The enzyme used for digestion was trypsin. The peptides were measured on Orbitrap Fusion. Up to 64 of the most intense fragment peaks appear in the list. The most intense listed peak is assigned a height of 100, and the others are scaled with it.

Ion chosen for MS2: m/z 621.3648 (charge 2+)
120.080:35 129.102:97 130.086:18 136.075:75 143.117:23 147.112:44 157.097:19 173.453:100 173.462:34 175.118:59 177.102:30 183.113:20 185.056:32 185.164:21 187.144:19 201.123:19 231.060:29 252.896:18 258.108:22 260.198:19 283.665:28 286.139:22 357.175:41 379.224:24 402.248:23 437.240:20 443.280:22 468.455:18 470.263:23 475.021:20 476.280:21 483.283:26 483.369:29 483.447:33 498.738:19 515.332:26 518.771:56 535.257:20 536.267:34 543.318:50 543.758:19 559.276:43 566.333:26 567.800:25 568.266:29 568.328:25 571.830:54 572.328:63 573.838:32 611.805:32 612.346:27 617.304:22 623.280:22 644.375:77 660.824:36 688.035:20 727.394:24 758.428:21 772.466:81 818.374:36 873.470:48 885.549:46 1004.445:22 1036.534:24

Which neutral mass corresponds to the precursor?
(m/z − 1.00728) × 2 = 1240.715 Da.

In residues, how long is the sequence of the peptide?
Residue count: 11.

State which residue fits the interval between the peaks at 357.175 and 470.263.
Gap 113.088: leucine or isoleucine (L/I), residue mass 113.084.

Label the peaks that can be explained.
m/z 175.118: y1 +R
m/z 402.248: y3 +NI
m/z 515.332: y4 +I
m/z 644.375: y5 +E
m/z 772.466: y6 +K
m/z 885.549: y7 +L
m/z 443.280: y7(2+)
m/z 543.318: y9(2+) +AE
m/z 571.830: y10(2+) +G
m/z 157.097: b2 +VG
m/z 357.175: b4 +AE
m/z 470.263: b5 +L
m/z 727.394: b7 +KE
m/z 129.102: a2
m/z 258.108: GAE internal
m/z 572.328: y10(2+) iso1

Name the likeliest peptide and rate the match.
{"VGAELKEINIR": "very strong"}

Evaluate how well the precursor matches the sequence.
Calculation gives m/z 621.3642, hence an error of +0.9 ppm.

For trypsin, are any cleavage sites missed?
1, located after K6.

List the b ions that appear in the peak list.
b2, b4, b5 and b7.

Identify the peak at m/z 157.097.
Assignment for m/z 157.097: b2, i.e. the first 2 residues (VG), charge 1+.